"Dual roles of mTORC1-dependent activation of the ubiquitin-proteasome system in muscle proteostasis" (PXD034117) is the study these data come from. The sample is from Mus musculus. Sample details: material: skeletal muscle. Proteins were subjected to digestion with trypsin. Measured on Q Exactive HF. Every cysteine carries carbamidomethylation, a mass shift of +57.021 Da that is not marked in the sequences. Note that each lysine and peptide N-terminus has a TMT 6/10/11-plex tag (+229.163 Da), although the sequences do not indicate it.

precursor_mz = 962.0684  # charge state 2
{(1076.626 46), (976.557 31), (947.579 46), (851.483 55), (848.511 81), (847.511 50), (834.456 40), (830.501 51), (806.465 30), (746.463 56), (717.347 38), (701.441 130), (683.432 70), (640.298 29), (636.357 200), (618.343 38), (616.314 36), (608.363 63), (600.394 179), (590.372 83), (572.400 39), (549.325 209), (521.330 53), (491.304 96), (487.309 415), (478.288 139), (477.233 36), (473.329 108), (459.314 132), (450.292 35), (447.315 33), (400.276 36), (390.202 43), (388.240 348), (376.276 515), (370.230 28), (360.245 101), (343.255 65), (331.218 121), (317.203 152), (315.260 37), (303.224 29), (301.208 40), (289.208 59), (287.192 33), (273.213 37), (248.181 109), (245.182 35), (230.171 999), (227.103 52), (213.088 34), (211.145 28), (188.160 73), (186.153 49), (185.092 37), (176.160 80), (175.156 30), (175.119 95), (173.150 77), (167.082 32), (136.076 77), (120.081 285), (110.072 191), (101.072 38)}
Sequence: SAVITFVETGVVDK
Confidence in the match: almost certain
Modifications: only the fixed ones | Calculated mass: 1922.1130 Da | Explained intensity: 61% | Backbone bonds with an ion: 12 of 13 | Source protein: N-myc-interactor (Nmi, O35309) | Taxon: Mus musculus | Residues the ladder does not order: G10-V11
Peak annotations:
{(1076.626 46) <b8>, (976.557 31) <y7>, (947.579 46) <b7>, (851.483 55) <?>, (848.511 81) <b6>, (847.511 50) <y6>, (834.456 40) <?>, (830.501 51) <b6-H2O>, (806.465 30) <?>, (746.463 56) <y5>, (717.347 38) <?>, (701.441 130) <b5>, (683.432 70) <b5-H2O>, (640.298 29) <?>, (636.357 200) <?>, (618.343 38) <?>, (616.314 36) <?>, (608.363 63) <?>, (600.394 179) <b4>, (590.372 83) <y3>, (572.400 39) <a4>, (549.325 209) <?>, (521.330 53) <?>, (491.304 96) <y2>, (487.309 415) <b3>, (478.288 139) <?>, (477.233 36) <int(TFVE)>, (473.329 108) <?>, (459.314 132) <a3>, (450.292 35) <?>, (447.315 33) <?>, (400.276 36) <?>, (390.202 43) <?>, (388.240 348) <b2>, (376.276 515) <y1>, (370.230 28) <b2-H2O>, (360.245 101) <a2>, (343.255 65) <?>, (331.218 121) <?>, (317.203 152) <b1>, (315.260 37) <?>, (303.224 29) <?>, (301.208 40) <?>, (289.208 59) <a1>, (287.192 33) <?>, (273.213 37) <?>, (248.181 109) <?>, (245.182 35) <?>, (230.171 999) <cleaved tag>, (227.103 52) <?>, (213.088 34) <?>, (211.145 28) <?>, (188.160 73) <?>, (186.153 49) <?>, (185.092 37) <?>, (176.160 80) <?>, (175.156 30) <?>, (175.119 95) <?>, (173.150 77) <?>, (167.082 32) <?>, (136.076 77) <?>, (120.081 285) <F immonium>, (110.072 191) <?>, (101.072 38) <?>}